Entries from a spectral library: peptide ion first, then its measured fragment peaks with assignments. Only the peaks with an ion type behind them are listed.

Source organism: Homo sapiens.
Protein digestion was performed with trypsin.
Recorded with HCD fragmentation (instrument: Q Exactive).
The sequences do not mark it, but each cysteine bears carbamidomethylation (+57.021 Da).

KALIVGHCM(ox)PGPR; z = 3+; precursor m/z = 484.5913
• (110.0713 58) imm H
• (175.1186 31) y(1)
• (183.1125 24) b(2)-NH3
• (200.1391 15) b(2)
• (294.1557 10) int(VGH)
• (296.1961 12) b(3)-NH3
• (298.2120 29) int(ALI)
• (313.2227 10) b(3)
• (403.6887 27) y(7)-CH4SO++
• (409.2183 12) y(4)-NH3
• (426.2451 100) y(4)
• (432.2003 26) y(8)-CH4SO++
• (435.6884 38) y(7)++
• (463.2597 10) parent-CH4SO+++
• (463.5923 11) parent-CH4SO+++ iso1
• (464.1987 43) y(8)++
• (478.9134 13) parent-NH3+++
• (481.7336 37) y(9)-CH4SO++
• (509.2819 29) y(5)-CH4SO
• (513.7324 61) y(9)++
• (538.2750 27) y(10)-CH4SO++
• (570.2736 25) y(10)++
• (573.2795 17) y(5)
• (594.8169 28) y(11)-CH4SO++
• (626.8160 31) y(11)++
• (630.3360 52) y(12)-CH4SO++
• (662.3354 35) y(12)++
• (669.3078 62) y(6)-CH4SO
• (733.3101 57) y(6)
• (806.3704 22) y(7)-CH4SO
• (863.3916 75) y(8)-CH4SO
• (870.3690 17) y(7)
• (927.3903 63) y(8)
• (962.4587 53) y(9)-CH4SO
• (1026.4562 33) y(9)
Est. probability: 0.99

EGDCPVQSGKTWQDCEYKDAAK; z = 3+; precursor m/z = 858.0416
• (129.1021 21) y(1)-H2O
• (130.0861 7) y(1)-NH3
• (133.0428 20) imm C(cam)
• (147.1125 13) y(1)
• (159.0915 6) imm W
• (169.1333 21) int(PV-CO)
• (197.1285 8) int(PV)
• (284.0874 23) b(3)-H2O
• (289.1865 16) y(3)
• (302.0973 10) b(3)
• (325.1866 14) int(PVQ)
• (404.2131 13) y(4)
• (434.1340 8) a(4)
• (444.1174 22) b(4)-H2O
• (462.1281 13) b(4)
• (532.3086 8) y(5)
• (640.2374 8) b(6)-H2O
• (695.3711 12) y(6)
• (757.6754 17) y(19)+++
• (824.4120 7) y(7)
• (852.0337 12) parent-H2O+++
• (884.8967 8) y(15)-H2O++
• (893.9045 50) y(15)++
• (948.9298 15) y(16)-H2O++
• (949.4222 44) y(16)-NH3++
• (957.9333 28) y(16)++
• (984.4424 19) y(8)
• (1007.4684 20) y(17)++
• (1046.9884 10) y(18)-H2O++
• (1047.4833 19) y(18)-NH3++
• (1055.9944 100) y(18)++
• (1099.4700 25) y(9)
• (1136.0085 7) y(19)++
• (1210.5045 6) y(10)-NH3
• (1227.5292 15) y(10)
• (1413.6039 17) y(11)
• (1514.6533 12) y(12)
Est. probability: 0.99

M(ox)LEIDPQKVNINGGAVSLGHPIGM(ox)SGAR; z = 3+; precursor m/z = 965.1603
• (101.0712 6) imm Q
• (110.0714 23) imm H
• (175.1190 7) y(1)
• (197.1281 9) b(2)-CH4SO
• (226.1181 9) int(PQ)
• (233.1315 29) a(2)
• (261.1266 43) b(2)
• (326.1705 12) b(3)-CH4SO
• (354.2131 12) int(PQK)
• (390.1685 51) b(3)
• (402.7046 7) y(8)++
• (453.2804 6) int(PQKV)
• (471.2337 15) y(9)++
• (503.2524 11) b(4)
• (554.2798 7) b(5)-CH4SO
• (594.2647 10) y(6)
• (599.8017 11) y(12)++
• (618.2789 27) b(5)
• (649.3383 7) b(11)++
• (740.4031 52) y(8)-CH4SO
• (798.9000 13) b(15)++
• (804.4009 100) y(8)
• (877.4612 8) y(9)-CH4SO
• (912.4589 13) y(19)++
• (934.4840 22) y(10)-CH4SO
• (941.4586 15) y(9)
• (943.8255 62) parent-CH4SO+++
• (959.4882 10) parent-NH3+++
• (961.9943 12) y(20)++
• (998.4810 35) y(10)
• (1026.0424 11) y(21)++
• (1045.5353 11) b(20)++
• (1047.5662 6) y(11)-CH4SO
• (1070.5522 8) b(9)
• (1106.5985 30) y(23)-CH4SO++
• (1111.5626 10) y(11)
• (1130.0839 8) y(23)-NH3++
• (1134.5996 17) y(12)-CH4SO
• (1138.5981 53) y(23)++
• (1164.1107 8) y(24)-CH4SO++
• (1196.1116 11) y(24)++
• (1196.6150 17) y(24)++ iso1
• (1198.5963 26) y(12)
• (1233.6686 7) y(13)-CH4SO
• (1297.6736 12) b(11)
• (1482.7421 6) y(16)
• (1532.7993 6) b(15)-CH4SO
• (1596.7928 9) b(15)
Est. probability: 0.99

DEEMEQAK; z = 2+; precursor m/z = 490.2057
• (101.0711 5) imm Q
• (102.0552 20) imm E
• (104.0529 5) imm M
• (129.1021 18) y(1)-H2O
• (130.0861 8) y(1)-NH3
• (147.1125 14) y(1)
• (200.1029 2) int(QA)
• (200.1389 3) y(2)-H2O
• (201.1228 3) y(2)-NH3
• (217.0816 100) a(2)
• (218.1497 18) y(2)
• (227.0659 2) b(2)-H2O
• (233.0953 4) int(EM-CO)
• (240.0974 6) int(EQ-H2O)
• (241.0818 5) int(EE-H2O)
• (243.0790 5) int(EM-H2O)
• (245.0765 47) b(2)
• (258.1081 9) int(EQ)
• (259.0924 2) int(EE)
• (261.0895 7) int(EM)
• (311.1331 3) int(EQA-H2O)
• (328.1978 10) y(3)-H2O
• (329.1479 3) int(EQA)
• (329.1813 16) y(3)-NH3
• (346.2078 15) y(3)
• (356.1086 2) b(3)-H2O
• (372.1220 8) int(EEM-H2O)
• (374.1188 10) b(3)
• (389.1482 10) int(MEQ)
• (390.1324 2) int(EEM)
• (457.2395 17) y(4)-H2O
• (460.1854 3) int(MEQA)
• (475.2502 27) y(4)
• (518.1921 2) int(EMEQ)
• (606.2900 49) y(5)
• (717.3216 18) y(6)-H2O
• (735.3319 56) y(6)
• (846.3638 3) y(7)-H2O
Est. probability: 0.99

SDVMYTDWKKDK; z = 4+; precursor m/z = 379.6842
• (104.0531 12) imm M
• (129.1021 43) y(1)-H2O
• (130.0861 13) y(1)-NH3
• (136.0755 100) imm Y
• (147.1125 14) y(1)
• (159.0914 17) imm W
• (175.0709 9) a(2)
• (187.1075 24) y(3)-NH3++
• (189.0867 5) int(TD-CO)
• (203.0659 18) b(2)
• (215.1026 5) int(DV)
• (217.0813 5) int(TD)
• (262.1393 10) y(2)
• (274.1388 7) a(3)
• (302.1341 56) b(3)
• (315.1814 5) int(WK)
• (343.7023 6) y(5)-H2O++
• (344.1949 4) y(5)-NH3++
• (352.7074 16) y(5)++
• (372.2227 6) y(3)-H2O
• (390.2335 14) y(3)
• (410.2209 10) y(6)++
• (451.7389 9) y(7)-H2O++
• (460.7444 19) y(7)++
• (500.3201 5) y(4)-H2O
• (518.3287 11) y(4)
• (533.2690 8) y(8)-H2O++
• (542.2761 11) y(8)++
• (558.3015 4) int(DWKK)
• (598.7931 6) y(9)-H2O++
• (704.4067 13) y(5)
• (819.4343 10) y(6)
• (920.4808 9) y(7)
Est. probability: 0.99